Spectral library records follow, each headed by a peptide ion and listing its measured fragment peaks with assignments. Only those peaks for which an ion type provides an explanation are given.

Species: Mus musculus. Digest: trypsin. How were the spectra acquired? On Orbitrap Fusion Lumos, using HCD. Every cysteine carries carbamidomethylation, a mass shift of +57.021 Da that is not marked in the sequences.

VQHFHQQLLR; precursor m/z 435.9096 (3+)
<pre>
101.071=14 (Imm-Q)
110.072=79 (Imm-H)
120.081=100 (Imm-F)
175.119=84 (y1)
211.107=11 (b2-NH3)
228.134=8 (b2)
288.203=9 (y2)
397.734=27 (y6²⁺)
401.288=10 (y3)
529.346=10 (y4)
539.799=33 (y8²⁺)
657.404=13 (y5)
941.534=8 (y7)
</pre>
Certainty: 99%

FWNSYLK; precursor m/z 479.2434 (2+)
<pre>
120.081=100 (Imm-F)
129.102=30 (y1-H2O)
130.086=14 (y1-NH3)
136.076=30 (Imm-Y)
147.113=25 (y1)
159.091=14 (Imm-W)
260.196=10 (y2)
306.160=13 (a2)
334.155=3 (b2)
365.144=14 (int(NSY))
624.338=16 (y5)
810.407=12 (y6)
</pre>
Certainty: 95%